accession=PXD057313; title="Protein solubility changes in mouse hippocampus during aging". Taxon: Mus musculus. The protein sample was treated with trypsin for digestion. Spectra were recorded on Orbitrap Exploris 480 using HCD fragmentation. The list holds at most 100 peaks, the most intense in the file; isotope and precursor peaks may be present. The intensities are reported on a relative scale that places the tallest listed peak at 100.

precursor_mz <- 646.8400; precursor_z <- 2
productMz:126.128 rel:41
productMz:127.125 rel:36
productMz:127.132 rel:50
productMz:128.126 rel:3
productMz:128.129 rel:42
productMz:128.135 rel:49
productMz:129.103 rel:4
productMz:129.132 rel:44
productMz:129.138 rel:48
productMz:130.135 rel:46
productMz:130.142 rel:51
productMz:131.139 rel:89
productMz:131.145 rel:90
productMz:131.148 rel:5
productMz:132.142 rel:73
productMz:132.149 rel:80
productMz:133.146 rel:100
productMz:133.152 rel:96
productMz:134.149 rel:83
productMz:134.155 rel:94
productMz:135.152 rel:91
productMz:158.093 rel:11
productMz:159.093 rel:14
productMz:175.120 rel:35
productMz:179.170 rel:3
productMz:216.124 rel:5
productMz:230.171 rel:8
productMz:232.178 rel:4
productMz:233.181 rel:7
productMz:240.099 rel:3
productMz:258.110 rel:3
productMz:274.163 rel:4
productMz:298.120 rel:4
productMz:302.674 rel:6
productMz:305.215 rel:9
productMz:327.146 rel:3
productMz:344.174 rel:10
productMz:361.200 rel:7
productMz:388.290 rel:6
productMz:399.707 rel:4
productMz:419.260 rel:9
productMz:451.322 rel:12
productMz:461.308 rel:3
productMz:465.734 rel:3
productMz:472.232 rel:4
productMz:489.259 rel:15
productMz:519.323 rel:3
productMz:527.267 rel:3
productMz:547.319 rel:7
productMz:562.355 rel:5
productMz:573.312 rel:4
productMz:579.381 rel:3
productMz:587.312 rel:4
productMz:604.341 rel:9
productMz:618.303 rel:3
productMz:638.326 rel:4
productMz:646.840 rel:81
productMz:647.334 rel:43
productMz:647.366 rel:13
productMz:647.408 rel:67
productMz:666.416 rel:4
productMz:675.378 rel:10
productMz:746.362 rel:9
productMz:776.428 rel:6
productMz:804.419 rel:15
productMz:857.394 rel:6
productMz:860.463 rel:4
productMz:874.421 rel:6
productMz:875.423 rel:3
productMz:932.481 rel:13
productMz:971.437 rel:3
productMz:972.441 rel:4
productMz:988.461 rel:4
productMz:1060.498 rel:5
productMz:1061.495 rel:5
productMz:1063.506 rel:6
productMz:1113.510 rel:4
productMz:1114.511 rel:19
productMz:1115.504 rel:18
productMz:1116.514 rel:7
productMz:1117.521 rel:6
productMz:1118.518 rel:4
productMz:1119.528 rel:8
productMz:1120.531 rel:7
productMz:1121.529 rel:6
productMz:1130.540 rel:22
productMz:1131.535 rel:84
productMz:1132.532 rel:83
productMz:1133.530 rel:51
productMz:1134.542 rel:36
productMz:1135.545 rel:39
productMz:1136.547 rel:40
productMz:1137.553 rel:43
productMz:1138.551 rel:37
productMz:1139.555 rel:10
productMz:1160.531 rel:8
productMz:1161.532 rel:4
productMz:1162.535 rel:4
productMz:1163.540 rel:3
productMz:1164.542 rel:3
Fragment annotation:
133.15 reporter
133.15 reporter
134.16 reporter
135.15 reporter
131.15 reporter
131.14 reporter
134.15 reporter
646.84 precursor^2
132.15 reporter
132.14 reporter
130.14 reporter
127.13 reporter
128.14 reporter
129.14 reporter
130.14 reporter
129.13 reporter
128.13 reporter
126.13 reporter
127.13 reporter
175.12 y(1)
804.42 b(5)
489.26 y(3)
159.09 Imm-W
932.48 b(6)
158.09 y(1)-NH3
344.17 y(2)-NH3
675.38 b(4)
604.34 b(3)
305.22 tag ion
419.26 b(1)
746.36 y(6)
547.32 b(2)
361.20 y(2)
776.43 a(5)
857.39 y(7)-NH3
874.42 y(7)
131.15 reporter
638.33 precursor-NH3^2
472.23 y(3)-NH3
587.31 b(3)-NH3
875.42 y(7) isotope
240.10 int. GAE-H2O
128.13 reporter
519.32 a(2)
258.11 int. GAE
618.30 y(4)
Candidates:
1) (tmtpro)-NQGAEQWR (0.99)
PTMs: a TMTpro tag on the N-terminus
Elemental formula: C49[13C]7H86N16[15N]2O17
Mass error: +4.7 ppm
Intensity explained: 65%
Bond coverage: 7 of 7
Protein: Nck-associated protein 1-like (Nckap1l, Q8K1X4)
Organism: Mus musculus
Order not fixed by the main ion series: none